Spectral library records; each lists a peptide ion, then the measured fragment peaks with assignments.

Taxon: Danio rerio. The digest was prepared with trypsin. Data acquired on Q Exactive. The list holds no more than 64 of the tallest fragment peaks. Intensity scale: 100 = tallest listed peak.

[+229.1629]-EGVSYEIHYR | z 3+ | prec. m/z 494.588
102.823 | 10%; 110.072 | 56% imm(H); 136.076 | 100% imm(Y); 175.120 | 17% y1+; 206.092 | 11%; 223.108 | 12%; 230.171 | 38% intact tag; 238.125 | 12% y3++;
246.157 | 15%; 338.182 | 21% y2+; 376.277 | 11%; 416.235 | 41% b2+; 475.242 | 41% y3+; 487.308 | 42% a3+; 515.303 | 54% b3+; 588.324 | 13% y4+;
602.335 | 61% b4+; 717.368 | 13% y5+; 894.438 | 15% b6+
Estimated confidence: very strong

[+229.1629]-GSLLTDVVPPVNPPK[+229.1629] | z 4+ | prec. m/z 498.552
110.072 | 8%; 112.087 | 5%; 120.081 | 6%; 136.076 | 19%; 167.118 | 8% int(PP-CO); 169.133 | 30% int(VP-CO); 175.119 | 7%; 184.108 | 5%;
195.113 | 10% int(PP); 197.129 | 18% int(VP); 230.170 | 72% intact tag; 248.180 | 8%; 285.694 | 8% y3++; 294.182 | 17% int(VPP); 311.171 | 9% int(PVN); 316.920 | 5%;
325.689 | 10%; 346.230 | 6% a2+; 374.223 | 41% b2+; 376.276 | 94% y1+; 399.733 | 8%; 408.225 | 21% int(PPVN); 459.313 | 27% a3+; 473.329 | 100% y2+;
475.343 | 7%; 487.308 | 91% b3+; 489.305 | 18% y7++; 545.330 | 6%; 570.381 | 58% y3+; 600.392 | 31% b4+; 683.431 | 6% b5-H2O+; 684.426 | 9% y4+;
701.439 | 10% b5+; 816.466 | 91% b6+; 915.535 | 8% b7+
Estimated confidence: very strong

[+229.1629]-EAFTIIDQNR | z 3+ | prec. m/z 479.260
101.072 | 8% imm(Q); 110.072 | 12%; 120.081 | 52% imm(F); 133.061 | 8%; 142.256 | 4%; 158.093 | 13% y1-NH3+; 173.129 | 25%; 174.801 | 4%;
175.119 | 31% y1+; 175.157 | 17%; 201.124 | 5%; 230.170 | 100% intact tag; 244.093 | 6% int(DQ); 255.008 | 14%; 255.108 | 5%; 270.672 | 6%;
272.136 | 7% y2-NH3+; 289.162 | 8% y2+; 331.218 | 32% a1+; 343.255 | 21%; 358.136 | 5% int(DQN); 359.213 | 63% b1+; 365.154 | 5%; 366.141 | 5%;
376.276 | 41%; 400.193 | 14% y3-NH3+; 402.256 | 23% a2+; 417.221 | 73% y3+; 430.250 | 98% b2+; 443.818 | 16%; 457.298 | 21%; 487.308 | 5%;
505.318 | 51%; 532.248 | 57% y4+; 549.324 | 38% a3+; 558.345 | 16%; 571.337 | 5%; 577.319 | 93% b3+; 588.372 | 7%; 615.367 | 43%;
634.342 | 16%; 645.331 | 47% y5+; 650.373 | 19% a4+; 660.356 | 47% b4-H2O+; 678.367 | 62% b4+; 700.455 | 6%; 701.455 | 6%; 705.438 | 5%;
706.439 | 6%; 758.415 | 5% y6+; 816.489 | 5%; 1312.142 | 5%
Estimated confidence: very strong

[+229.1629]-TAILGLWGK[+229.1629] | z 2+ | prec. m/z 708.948
230.171 | 100% intact tag; 248.183 | 15%; 402.256 | 55% b2+; 515.341 | 51% b3+; 619.375 | 51% y3+; 685.446 | 58% b5+; 793.691 | 18%; 798.527 | 26% b6+;
1086.683 | 20% y8+; 1196.610 | 18%
Estimated confidence: very strong

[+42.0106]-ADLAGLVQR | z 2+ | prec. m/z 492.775
101.072 | 13% imm(Q); 110.072 | 14%; 114.056 | 41% b1+; 120.081 | 27%; 136.076 | 11%; 175.119 | 57% y1+; 201.124 | 47%; 228.135 | 9% int(VQ);
229.082 | 44% b2+; 230.170 | 100%; 242.150 | 17% int(LAG); 248.182 | 10%; 268.141 | 10%; 269.125 | 13%; 286.151 | 41% y2-NH3+; 314.171 | 13% a3+;
342.166 | 17% b3+; 343.254 | 12%; 345.197 | 17%; 358.776 | 9%; 376.276 | 63%; 402.245 | 13% y3+; 473.329 | 43%; 515.333 | 13% y4+;
555.328 | 13% y5-NH3+; 572.352 | 89% y5+; 573.310 | 10%; 643.389 | 99% y6+; 660.343 | 10%; 799.932 | 10%
Estimated confidence: very strong